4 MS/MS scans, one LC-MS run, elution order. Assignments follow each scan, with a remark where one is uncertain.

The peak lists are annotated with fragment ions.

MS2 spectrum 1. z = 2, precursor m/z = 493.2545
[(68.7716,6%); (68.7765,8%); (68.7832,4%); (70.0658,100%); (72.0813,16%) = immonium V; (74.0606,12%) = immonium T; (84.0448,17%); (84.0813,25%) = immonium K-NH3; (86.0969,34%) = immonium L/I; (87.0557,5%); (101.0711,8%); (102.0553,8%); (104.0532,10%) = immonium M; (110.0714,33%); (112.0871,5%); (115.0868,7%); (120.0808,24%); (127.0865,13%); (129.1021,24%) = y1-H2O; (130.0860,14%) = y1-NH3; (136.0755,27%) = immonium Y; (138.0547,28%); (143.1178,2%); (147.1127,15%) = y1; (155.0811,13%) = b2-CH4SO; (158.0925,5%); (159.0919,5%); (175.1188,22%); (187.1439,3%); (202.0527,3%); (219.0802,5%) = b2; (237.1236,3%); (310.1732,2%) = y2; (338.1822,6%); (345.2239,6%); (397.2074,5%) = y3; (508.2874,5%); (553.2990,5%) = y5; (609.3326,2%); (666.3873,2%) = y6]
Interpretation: AM[Oxidation]TLGVSYK [fairly high]
Molecular formula: C43H72N10O14S
Intensity explained: 39%

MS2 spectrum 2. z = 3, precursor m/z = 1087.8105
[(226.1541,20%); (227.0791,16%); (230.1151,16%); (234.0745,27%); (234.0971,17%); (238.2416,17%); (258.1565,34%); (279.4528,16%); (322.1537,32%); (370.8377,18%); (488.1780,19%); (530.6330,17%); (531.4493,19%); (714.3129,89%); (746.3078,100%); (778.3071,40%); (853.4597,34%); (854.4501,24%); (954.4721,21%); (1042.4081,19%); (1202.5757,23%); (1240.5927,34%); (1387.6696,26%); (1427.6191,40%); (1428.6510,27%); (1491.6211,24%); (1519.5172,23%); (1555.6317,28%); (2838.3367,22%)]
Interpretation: not identified

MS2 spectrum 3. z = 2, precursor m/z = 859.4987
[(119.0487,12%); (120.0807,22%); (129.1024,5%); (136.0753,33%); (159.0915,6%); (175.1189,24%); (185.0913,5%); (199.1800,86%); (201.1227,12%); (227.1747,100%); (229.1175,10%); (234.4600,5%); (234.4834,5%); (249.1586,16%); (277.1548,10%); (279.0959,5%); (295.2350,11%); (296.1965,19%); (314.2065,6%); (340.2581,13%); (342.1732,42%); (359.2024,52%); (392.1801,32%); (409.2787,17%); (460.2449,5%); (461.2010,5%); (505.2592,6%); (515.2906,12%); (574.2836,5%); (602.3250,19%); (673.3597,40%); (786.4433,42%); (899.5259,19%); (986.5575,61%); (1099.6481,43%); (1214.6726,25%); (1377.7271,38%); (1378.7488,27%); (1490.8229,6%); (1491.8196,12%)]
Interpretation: none found

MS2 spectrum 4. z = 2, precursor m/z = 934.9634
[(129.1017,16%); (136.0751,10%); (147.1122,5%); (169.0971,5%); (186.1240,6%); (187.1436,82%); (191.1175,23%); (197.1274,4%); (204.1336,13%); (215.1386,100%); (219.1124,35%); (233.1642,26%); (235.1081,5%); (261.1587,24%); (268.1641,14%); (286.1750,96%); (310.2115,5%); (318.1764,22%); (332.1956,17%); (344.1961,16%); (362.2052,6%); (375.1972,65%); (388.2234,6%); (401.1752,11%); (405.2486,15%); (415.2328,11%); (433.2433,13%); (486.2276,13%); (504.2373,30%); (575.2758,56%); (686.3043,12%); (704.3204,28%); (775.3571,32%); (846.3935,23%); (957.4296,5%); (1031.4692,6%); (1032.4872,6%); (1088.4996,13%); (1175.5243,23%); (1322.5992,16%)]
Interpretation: no confident match

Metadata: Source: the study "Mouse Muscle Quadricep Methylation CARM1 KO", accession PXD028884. organism=Mus musculus. The study asks how loss of the arginine methyltransferase CARM1 in skeletal muscle changes the protein arginine methylome. Quadriceps muscle from mice with a muscle-specific CARM1 knockout and from controls was digested, and methyl peptides were enriched by high pH strong cation exchange and by immunoaffinity purification for monomethyl, asymmetric dimethyl and symmetric dimethyl arginine. Recorded for this sample: material: quadriceps muscle; genotype: CARM1 muscle knockout; extract: monomethyl arginine immunoaffinity enrichment. Protease for the digest: trypsin. Which instrument and fragmentation? Q Exactive HF and HCD.